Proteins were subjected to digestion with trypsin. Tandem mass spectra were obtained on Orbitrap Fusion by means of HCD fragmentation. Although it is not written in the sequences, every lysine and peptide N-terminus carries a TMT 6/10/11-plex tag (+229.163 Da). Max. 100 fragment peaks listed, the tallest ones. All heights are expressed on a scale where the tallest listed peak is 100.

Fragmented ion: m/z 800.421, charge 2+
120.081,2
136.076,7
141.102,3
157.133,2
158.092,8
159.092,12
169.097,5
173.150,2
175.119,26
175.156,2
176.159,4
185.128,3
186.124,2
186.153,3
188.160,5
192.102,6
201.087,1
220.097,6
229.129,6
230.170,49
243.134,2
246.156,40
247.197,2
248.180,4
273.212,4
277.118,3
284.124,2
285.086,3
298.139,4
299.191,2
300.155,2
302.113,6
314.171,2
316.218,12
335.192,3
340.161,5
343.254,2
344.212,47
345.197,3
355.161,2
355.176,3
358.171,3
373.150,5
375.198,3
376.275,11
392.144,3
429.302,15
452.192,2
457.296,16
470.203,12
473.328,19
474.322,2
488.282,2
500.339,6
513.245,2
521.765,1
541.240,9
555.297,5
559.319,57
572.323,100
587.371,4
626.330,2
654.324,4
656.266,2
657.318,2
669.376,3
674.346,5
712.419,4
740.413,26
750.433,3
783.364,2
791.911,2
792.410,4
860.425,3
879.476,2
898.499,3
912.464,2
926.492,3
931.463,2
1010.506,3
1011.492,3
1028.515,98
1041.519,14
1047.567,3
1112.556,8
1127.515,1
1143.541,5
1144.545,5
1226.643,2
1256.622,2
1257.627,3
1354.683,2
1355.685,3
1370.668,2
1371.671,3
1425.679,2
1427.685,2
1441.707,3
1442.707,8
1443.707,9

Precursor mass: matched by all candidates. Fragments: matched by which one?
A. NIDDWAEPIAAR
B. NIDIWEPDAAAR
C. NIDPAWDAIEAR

Chosen: C (NIDPAWDAIEAR). b and y ions with a match: 9 for A, 9 for B and 20 for C.

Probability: 99%
Labelled peaks: 175.119 y(1)+, 246.156 y(2)+, 375.198 y(3)+, 488.282 y(4)+, 559.319 y(5)+, 674.346 y(6)+, 860.425 y(7)+, 931.463 y(8)+, 1028.515 y(9)+, 1143.541 y(10)+, 1256.622 y(11)+, 344.212 b(1)+, 457.296 b(2)+, 572.323 b(3)+, 669.376 b(4)+, 740.413 b(5)+, 926.492 b(6)+, 1041.519 b(7)+, 1112.556 b(8)+, 1354.683 b(10)+, 158.092 y(1)-NH3+, 229.129 y(2)-NH3+, 358.171 y(3)-NH3+, 657.318 y(6)-NH3+, 1010.506 y(9)-H2O+, 1011.492 y(9)-NH3+, 555.297 b(3)-NH3+, 316.218 a(1)+, 429.302 a(2)+, 712.419 a(5)+, 898.499 a(6)+, 791.911 p-NH3++, 141.102 internal-PA-CO, 157.133 internal-AI-CO, 169.097 internal-PA, 185.128 internal-AI, 201.087 internal-EA, 243.134 internal-IE, 284.124 internal-DPA, 300.155 internal-DAI, 302.113 internal-WD, 314.171 internal-AIE, 355.176 internal-PAW, 373.150 internal-AWD, 470.203 internal-DPAW, 541.240 internal-PAWDA, 654.324 internal-PAWDAI, 159.092 W immonium, 230.170 intact tag, 792.410 p-NH3++ isotope, 1144.545 y(10)+ isotope, 1257.627 y(11)+ isotope